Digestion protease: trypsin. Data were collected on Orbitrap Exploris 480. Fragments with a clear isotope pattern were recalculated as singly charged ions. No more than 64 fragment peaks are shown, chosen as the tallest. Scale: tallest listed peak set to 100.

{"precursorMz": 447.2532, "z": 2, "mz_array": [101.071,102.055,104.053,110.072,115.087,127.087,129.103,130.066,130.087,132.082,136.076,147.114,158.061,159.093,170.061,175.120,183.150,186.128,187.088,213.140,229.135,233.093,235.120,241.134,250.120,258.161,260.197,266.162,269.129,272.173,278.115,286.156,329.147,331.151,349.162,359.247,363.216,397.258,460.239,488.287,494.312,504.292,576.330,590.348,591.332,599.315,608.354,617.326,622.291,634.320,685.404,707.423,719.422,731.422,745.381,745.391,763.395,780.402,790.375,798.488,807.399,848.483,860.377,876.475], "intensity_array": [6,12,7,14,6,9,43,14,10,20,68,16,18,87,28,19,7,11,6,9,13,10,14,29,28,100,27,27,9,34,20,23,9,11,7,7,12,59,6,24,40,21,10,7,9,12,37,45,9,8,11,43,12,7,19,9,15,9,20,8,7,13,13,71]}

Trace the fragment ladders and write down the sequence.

For the precursor at m/z 447.2532 in charge state 2+, the neutral mass is 892.492 Da.

y ions in order from the C-terminus, measured from water plus a proton (19.018):
y2 260.197: +241.179 = a gap that may be K + L/I (this step gives no order)
y3 397.258: +137.061 = H
y4 494.312: +97.054 = P
y5 608.354: +114.042 = N
y6 707.423: +99.069 = V
Remaining mass between the last y ion and MH+: 186.08 = W

From these steps alone: WVNPH<gap 241.179>.

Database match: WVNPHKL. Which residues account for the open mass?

KL accounts for the 241.179 gap (calc. 241.179).
Peptide mass: 892.492 Da (calculated).

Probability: 99%
Fragment ions:
  258.161 a2
  159.093 imm(W)
  397.258 y3
  707.423 y6
  494.312 y4
  608.354 y5
  260.197 y2
  286.156 b2
  745.381 b6-NH3
  110.072 imm(H)
  363.216 int. PHK
  591.332 y5-NH3
  349.162 int. NPH